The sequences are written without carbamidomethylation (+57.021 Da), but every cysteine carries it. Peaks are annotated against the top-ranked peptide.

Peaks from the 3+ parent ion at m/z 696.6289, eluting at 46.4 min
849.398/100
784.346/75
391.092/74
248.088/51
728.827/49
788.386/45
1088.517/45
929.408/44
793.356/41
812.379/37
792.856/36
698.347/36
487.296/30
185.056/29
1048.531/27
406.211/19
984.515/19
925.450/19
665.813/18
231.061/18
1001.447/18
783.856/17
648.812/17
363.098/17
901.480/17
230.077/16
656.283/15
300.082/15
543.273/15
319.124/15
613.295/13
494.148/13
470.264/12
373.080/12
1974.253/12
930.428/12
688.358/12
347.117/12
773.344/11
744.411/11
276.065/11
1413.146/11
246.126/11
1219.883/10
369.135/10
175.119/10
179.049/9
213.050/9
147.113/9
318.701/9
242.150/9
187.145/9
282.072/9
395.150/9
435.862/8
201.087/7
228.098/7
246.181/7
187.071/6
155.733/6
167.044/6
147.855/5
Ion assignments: 147.113 y1 | 246.181 y2 | 406.211 y3 | 543.273 y4 | 812.379 y7 | 925.450 y8 | 1088.517 y9 | 613.295 y10++ | 648.812 y11++ | 728.827 y12++ | 792.856 y13++ | 849.398 y14++ | 929.408 y15++ | 231.061 b2 | 391.092 b3 | 783.856 y13-H2O++ | 784.346 y13-NH3++ | 213.050 b2-H2O | 373.080 b3-H2O | 363.098 a3 | 242.150 int(IQ) | 276.065 int(N(deam)C) | 369.135 int(CAH) | 395.150 int(PHC) | 793.356 y13++ 13C
Best hit: DN(deam)CIQCAHYIDGPHCVK
Confidence: very strong
Close rivals: none in contention
Mods: deamidation on N2 | From protein: Epidermal growth factor receptor (EGFR, P00533) | Protein positions: 577-593 | Taxon: Homo sapiens | Order not fixed by the main ion series: D1-N2, D11-P13

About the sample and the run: organism=Homo sapiens. Conditions of this sample: material: cells; treatment: EGF; extract: EGFR immunoprecipitate; method: AP-MS, Q Exactive. Method used for fragmentation: HCD.